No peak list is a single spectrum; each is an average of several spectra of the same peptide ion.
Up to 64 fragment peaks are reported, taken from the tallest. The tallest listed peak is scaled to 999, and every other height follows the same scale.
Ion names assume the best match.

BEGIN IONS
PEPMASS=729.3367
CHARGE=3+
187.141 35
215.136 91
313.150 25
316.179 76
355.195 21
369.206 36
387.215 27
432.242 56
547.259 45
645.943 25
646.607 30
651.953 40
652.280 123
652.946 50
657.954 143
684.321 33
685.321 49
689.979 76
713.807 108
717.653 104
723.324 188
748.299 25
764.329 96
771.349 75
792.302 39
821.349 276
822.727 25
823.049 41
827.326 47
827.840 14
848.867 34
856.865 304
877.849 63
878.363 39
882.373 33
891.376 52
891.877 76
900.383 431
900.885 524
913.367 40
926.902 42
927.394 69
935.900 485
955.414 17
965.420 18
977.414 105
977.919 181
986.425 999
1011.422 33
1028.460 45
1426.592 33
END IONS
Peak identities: y_4 (432.242); y_5 +D (547.259); y_6 +H (684.321); y_7 +S (771.349); y_8 +E (900.383); y_9 +Q (1028.460); y_13 (1426.592); y_13++ (713.807); y_14++ +T (764.329); y_15++ +N (821.349); y_16++ +A (856.865); y_18++ +AS (935.900); y_19++ +T (986.425); y_19+++ (657.954); b_2 +TL (215.136); b_3 +T (316.179); b_4 +A (387.215); b_17++ (877.849); b_18++ +V (927.394); y_8-H2O (882.373); y_9-NH3 (1011.422); y_17-H2O++ (891.376); y_17-NH3++ (891.877); y_18-H2O++ (926.902); y_19-H2O++ (977.414); y_19-NH3++ (977.919); b_4-H2O (369.206); a_2 (187.141); precursor-H2O+++ (723.324); b_17++ M+1 (878.363)
Plausible peptides:
#1 TLTASANTSSSHQESHDVDAK - confident
Modifications: none | Bonds covered: 14 of 20 | Order not shown by the fragments: T1-L2, S9-H12, D19-K21

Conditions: In terms of species, the sample is from Zea mays. Fragmentation was carried out by CID.